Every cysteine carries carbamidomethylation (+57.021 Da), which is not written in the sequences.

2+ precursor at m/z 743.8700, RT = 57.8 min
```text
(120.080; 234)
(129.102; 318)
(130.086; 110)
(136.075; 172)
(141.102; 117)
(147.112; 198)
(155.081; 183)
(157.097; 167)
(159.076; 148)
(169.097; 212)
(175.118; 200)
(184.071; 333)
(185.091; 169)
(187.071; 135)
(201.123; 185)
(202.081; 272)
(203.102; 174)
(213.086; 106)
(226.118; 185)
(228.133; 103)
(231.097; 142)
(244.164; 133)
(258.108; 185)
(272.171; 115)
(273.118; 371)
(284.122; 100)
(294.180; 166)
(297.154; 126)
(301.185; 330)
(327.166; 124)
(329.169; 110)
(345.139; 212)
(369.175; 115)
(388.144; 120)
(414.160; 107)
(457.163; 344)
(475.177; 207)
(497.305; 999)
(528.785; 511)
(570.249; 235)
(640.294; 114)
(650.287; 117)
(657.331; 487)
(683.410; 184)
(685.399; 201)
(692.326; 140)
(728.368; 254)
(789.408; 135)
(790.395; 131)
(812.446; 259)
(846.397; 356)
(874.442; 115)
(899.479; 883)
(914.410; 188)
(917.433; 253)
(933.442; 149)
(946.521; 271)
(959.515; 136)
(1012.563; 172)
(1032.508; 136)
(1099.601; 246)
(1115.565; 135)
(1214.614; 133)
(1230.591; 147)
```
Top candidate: [+43.0058]-SAADSISESVPVGPK - 99%
Mods: carbamylation on the N-terminus; Elemental formula: C62H103N17O25; Theoretical neutral mass: 1485.7311 Da; Share of listed intensity explained: 51%; Bonds covered: 11 of 14; Protein's organism: Homo sapiens; Residues the ladder does not order: S1-A2, S9-V10, P11-V12
Assigned peaks:
- y1-H2O, 129.102
- y1-NH3, 130.086
- y1, 147.112
- int(GP), 155.081
- int(VG), 157.097
- int(AD-CO), 159.076
- b2-H2O, 184.071
- int(AD), 187.071
- int(SI), 201.123
- b2, 202.081
- y2, 244.164
- int(AAD), 258.108
- b3, 273.118
- y3, 301.185
- int(AADS), 345.139
- b4, 388.144
- b5-H2O, 457.163
- b5, 475.177
- y5, 497.305
- b6-H2O, 570.249
- y7, 683.410
- y8, 812.446
- y9, 899.479
- y10, 1012.563
- y11, 1099.601
- y12, 1214.614

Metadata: Sample from Homo sapiens. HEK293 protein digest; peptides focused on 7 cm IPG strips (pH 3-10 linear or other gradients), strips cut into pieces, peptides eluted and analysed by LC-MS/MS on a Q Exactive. Conditions of this sample: run type: fraction series; strain: HEK293; material: cells; dose: 1 mg peptide; fraction: 01. The digestion used trypsin. Which fragmentation method? HCD.